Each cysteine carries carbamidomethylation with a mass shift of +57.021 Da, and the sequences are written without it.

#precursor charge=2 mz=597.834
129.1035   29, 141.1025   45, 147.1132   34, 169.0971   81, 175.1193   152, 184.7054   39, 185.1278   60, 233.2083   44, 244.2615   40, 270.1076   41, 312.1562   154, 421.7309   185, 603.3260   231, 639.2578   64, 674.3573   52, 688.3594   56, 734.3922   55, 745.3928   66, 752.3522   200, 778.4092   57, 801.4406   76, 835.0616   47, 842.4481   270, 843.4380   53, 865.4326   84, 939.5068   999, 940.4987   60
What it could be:
- ALAPPAAPPAYR (confident, 99%)
Molecular formula: C56H87N15O14; Calculated monoisotopic mass: 1193.6557 Da; Intensity explained: 65%; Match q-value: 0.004; Source protein: Kelch-like protein diablo (LOC113493712, A0A7E5VGR5); Organism: Trichoplusia ni; Order not fixed by the main ion series: A1-L2, P8-Y11
Ion assignments:
939.5068 y9
842.4481 y8
603.3260 y5
421.7309 y8(2+)
175.1193 y1
169.0971 int AP
745.3928 y7
185.1278 b2
674.3573 y6
141.1025 int AP-28

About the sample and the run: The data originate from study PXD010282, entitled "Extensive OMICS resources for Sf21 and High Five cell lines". The study's record names Spodoptera frugiperda and Trichoplusia ni. Recorded for this sample: strain: High Five; material: cells; extract: tryptic peptides, high pH reversed-phase prefractionated; method: MaxQuant Andromeda peak list, HCD FTMS. Proteins were subjected to digestion with trypsin. These are deconvoluted peaks, so an ion of higher charge, the precursor included, can appear at its 1+ m/z.